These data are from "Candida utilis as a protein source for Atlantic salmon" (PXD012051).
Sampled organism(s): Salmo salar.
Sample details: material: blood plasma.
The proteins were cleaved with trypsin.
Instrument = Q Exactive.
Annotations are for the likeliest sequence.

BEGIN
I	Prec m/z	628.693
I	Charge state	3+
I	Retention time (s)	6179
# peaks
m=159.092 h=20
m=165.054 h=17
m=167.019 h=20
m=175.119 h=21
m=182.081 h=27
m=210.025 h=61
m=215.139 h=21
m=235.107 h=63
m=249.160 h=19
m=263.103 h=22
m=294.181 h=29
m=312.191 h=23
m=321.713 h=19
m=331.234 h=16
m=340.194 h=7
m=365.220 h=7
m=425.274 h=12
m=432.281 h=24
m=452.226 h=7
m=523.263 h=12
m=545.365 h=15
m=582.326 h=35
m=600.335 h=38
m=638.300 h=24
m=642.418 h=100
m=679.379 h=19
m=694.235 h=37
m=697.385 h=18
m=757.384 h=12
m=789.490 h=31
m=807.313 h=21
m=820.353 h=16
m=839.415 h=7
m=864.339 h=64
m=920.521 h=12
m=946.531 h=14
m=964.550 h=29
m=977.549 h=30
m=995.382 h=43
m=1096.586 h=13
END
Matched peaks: 331.234: y3 +LAK | 432.281: y4 +T | 545.365: y5 +L | 642.418: y6 +P | 321.713: y6 2+ | 789.490: y7 +F | 920.521: y8 +M | 977.549: y9 +G | 600.335: b6 | 697.385: b7 +P | 964.550: b10 +PLG | 582.326: b6-H2O | 679.379: b7-H2O | 340.194: b7-H2O 2+ | 946.531: b10-H2O | 294.181: PLT-H2O internal | 312.191: PLT internal | 365.220: PPLG internal | 425.274: PLTL internal
Best match: AKLEGTPPLGMFPLTLAK, 99%
Chemical formula: C88H146N20O23S; Cleavages seen: 9 of 17; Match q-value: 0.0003; Source protein: N-acetylmuramoyl-L-alanine amidase (LOC106564993, A0A1S3L7S4); Species: Salmo salar; Stretches of unproven order: A1-T6, P8-L9, L16-K18